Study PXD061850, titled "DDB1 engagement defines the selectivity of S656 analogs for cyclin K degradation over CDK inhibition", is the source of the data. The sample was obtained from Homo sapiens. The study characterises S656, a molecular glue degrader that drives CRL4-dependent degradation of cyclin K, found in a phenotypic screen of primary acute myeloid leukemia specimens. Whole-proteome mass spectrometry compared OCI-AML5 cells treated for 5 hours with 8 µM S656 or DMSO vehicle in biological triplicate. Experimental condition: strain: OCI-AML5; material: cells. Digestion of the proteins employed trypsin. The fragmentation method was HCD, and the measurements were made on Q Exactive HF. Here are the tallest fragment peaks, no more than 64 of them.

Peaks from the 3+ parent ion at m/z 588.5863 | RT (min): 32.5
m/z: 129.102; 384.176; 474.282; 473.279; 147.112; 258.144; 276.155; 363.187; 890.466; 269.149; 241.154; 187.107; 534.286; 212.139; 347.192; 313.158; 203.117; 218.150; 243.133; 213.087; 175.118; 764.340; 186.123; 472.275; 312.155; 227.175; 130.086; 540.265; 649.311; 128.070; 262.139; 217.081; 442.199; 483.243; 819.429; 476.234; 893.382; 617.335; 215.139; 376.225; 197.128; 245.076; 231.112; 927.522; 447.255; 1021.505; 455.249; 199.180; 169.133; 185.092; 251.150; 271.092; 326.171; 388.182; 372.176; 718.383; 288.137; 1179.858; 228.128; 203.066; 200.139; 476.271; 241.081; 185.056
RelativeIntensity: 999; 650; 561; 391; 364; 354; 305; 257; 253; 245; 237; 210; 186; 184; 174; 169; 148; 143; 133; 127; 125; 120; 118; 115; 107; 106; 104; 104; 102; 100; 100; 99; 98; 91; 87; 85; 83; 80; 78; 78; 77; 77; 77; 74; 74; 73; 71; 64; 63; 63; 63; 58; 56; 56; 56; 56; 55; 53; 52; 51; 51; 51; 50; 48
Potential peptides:
- (+26)-IEDVGSDEEDDSGKDK, probability 90%
Modified residues: an acetaldehyde adduct on the N-terminus
Precursor error: -0.6 ppm
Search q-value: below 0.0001
Measured neutral mass: 1762.737 Da
Order not shown by the fragments: I1-E2, S6-E8, G13-K14
Marked peaks:
129.102 y1-H2O
384.176 b3
147.112 y1
269.149 b2
241.154 a2
187.107 y3-NH3^2
534.286 y5
764.340 y7
130.086 y1-NH3
540.265 b5
649.311 y6
262.139 y2
483.243 b4
893.382 y8
447.255 y4
455.249 a4
388.182 int. DSGK